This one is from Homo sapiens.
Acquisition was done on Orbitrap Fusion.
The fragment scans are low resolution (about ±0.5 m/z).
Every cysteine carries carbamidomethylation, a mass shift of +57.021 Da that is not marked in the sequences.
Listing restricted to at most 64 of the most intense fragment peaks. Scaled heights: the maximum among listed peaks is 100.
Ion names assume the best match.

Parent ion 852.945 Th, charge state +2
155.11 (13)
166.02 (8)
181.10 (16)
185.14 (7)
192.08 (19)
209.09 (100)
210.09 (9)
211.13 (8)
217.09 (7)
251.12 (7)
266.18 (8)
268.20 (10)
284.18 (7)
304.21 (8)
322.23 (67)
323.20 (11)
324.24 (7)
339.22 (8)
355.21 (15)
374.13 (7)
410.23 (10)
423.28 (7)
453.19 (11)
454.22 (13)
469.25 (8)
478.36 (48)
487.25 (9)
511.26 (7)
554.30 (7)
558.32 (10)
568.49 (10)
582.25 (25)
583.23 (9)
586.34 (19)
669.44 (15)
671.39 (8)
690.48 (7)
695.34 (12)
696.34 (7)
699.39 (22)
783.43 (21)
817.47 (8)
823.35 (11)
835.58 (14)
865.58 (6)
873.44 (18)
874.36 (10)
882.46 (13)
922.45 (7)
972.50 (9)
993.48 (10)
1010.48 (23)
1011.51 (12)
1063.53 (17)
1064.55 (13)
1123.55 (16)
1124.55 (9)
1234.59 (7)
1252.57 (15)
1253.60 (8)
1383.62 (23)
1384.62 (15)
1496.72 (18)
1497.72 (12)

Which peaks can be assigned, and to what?
155.11 -> y1, 181.10 -> a2, 192.08 -> b2-NH3, 209.09 -> b2, 266.18 -> y2-H2O, 284.18 -> y2, 304.21 -> b3-H2O, 322.23 -> b3, 355.21 -> y3, 453.19 -> b4, 454.22 -> y4, 554.30 -> a5, 582.25 -> b5, 583.23 -> b5 isotope, 669.44 -> y7, 695.34 -> b6, 696.34 -> b6 isotope, 783.43 -> y8, 817.47 -> y15²⁺, 823.35 -> b7, 865.58 -> y9-NH3, 882.46 -> y9, 922.45 -> b8, 993.48 -> y10-NH3, 1010.48 -> y10, 1011.51 -> y10 isotope, 1123.55 -> y11, 1124.55 -> y11 isotope, 1252.57 -> y12, 1253.60 -> y12 isotope, 1383.62 -> y13, 1384.62 -> y13 isotope, 1496.72 -> y14, 1497.72 -> y14 isotope

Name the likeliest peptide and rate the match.
AHLMEIQVNGGTVAEK[+8.0142], probability 99%

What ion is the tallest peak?
m/z 209.09 = b2; the first 2 residues (AH), charge 1+.